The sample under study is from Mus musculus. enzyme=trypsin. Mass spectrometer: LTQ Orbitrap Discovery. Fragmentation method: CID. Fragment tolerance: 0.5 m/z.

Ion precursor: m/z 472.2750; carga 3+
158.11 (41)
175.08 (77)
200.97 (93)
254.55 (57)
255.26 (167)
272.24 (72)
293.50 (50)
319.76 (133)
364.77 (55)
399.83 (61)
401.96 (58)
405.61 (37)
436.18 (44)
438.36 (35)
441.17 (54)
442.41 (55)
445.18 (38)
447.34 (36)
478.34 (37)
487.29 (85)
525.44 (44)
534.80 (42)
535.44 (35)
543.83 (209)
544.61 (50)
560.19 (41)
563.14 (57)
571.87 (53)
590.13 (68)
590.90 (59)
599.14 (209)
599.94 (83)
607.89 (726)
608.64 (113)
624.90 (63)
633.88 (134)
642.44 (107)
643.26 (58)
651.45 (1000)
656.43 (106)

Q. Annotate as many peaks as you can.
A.
y4	525.44
y8++	487.29
y9++ +L	543.83
y10++ +Q	607.89
y11++ +S	651.45
b2 +IS	200.97
b4 +QL	442.41
y11-H2O++	642.44

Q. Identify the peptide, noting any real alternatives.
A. ISQLYGDLKHLK
Probability correct: 0.99